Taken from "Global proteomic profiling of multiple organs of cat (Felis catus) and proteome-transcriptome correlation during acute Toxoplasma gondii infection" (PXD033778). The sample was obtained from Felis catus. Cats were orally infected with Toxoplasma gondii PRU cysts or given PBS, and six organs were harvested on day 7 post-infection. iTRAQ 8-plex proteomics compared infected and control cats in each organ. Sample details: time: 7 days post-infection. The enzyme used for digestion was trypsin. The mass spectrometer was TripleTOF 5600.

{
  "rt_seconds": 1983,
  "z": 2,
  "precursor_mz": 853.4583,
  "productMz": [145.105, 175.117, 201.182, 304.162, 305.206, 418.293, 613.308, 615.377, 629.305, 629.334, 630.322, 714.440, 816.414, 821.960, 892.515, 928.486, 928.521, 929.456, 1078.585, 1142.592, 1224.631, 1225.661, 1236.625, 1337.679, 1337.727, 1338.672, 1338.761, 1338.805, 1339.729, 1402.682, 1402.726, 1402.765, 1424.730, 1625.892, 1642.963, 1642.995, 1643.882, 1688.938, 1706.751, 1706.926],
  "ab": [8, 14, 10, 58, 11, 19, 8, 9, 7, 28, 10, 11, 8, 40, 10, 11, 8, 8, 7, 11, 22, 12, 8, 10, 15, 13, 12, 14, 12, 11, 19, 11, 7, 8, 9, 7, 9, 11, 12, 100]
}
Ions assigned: 175.117 = y1, 304.162 = y2, 629.334 = y5, 928.486 = y8, 418.293 = b1, 1402.765 = b10, 1224.631 = y11-CH4SO, 615.377 = b3-CH4SO, 1338.761 = b10-CH4SO
Likeliest peptide: (itraq8)-IM(ox)NVIGEPIDER
Probability correct: 90%
Modified residues: an iTRAQ 8-plex tag on the N-terminus and oxidation on M2; Backbone bonds with an ion: 5 of 11; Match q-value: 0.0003; Order not shown by the fragments: M2-V4, I5-E7, P8-D10